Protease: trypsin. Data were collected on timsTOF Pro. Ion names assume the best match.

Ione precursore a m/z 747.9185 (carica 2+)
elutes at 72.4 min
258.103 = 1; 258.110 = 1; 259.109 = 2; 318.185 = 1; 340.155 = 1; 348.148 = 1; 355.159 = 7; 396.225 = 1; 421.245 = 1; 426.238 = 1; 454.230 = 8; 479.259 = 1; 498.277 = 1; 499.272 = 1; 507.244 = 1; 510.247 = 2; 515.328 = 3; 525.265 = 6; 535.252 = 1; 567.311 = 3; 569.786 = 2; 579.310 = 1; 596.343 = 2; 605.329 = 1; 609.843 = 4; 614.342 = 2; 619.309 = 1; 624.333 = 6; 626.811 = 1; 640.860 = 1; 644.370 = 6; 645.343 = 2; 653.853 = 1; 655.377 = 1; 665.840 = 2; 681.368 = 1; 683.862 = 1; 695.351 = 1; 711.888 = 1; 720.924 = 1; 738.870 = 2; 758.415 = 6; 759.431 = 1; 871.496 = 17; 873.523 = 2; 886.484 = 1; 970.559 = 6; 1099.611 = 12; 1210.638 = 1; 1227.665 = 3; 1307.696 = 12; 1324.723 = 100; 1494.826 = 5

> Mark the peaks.
y4 515.328
y5 644.370
y6 758.415
y7 871.496
y8 970.559
y9 1099.611
y10 1227.665
y10++ 614.342
y11 1324.723
b4 396.225
b5 525.265
b6 624.333
y10-NH3 1210.638
y10-H2O++ 605.329
y11-NH3 1307.696
y11-H2O++ 653.853
a6 596.343
p 1494.826
int PQE 355.159
int PQEV 454.230
int PQEVL 567.311

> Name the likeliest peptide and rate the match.
GLPQEVLNENLLR (confident, 99%)